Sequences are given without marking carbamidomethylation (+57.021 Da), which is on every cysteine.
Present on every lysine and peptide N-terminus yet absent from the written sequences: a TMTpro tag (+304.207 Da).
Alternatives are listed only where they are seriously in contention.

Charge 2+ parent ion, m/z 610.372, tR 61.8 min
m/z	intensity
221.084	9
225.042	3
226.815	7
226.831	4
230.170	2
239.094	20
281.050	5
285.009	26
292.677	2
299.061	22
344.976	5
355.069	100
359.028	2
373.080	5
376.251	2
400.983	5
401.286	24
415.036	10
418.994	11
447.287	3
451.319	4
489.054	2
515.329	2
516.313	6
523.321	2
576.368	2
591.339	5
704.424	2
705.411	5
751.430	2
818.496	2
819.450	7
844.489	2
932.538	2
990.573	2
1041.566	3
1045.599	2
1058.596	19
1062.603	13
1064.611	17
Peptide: AGSALN[Deamidated]LIR (0.60)
Assignments:
| m/z | ion |
|---|---|
| 376.251 | b1 |
| 401.286 | y3 |
| 516.313 | y4 |
| 591.339 | b4 |
| 704.424 | b5 |
| 819.450 | b6 |
| 844.489 | y8 |
| 932.538 | b7 |

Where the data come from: The digest was prepared with trypsin. Instrument | Orbitrap Fusion Lumos.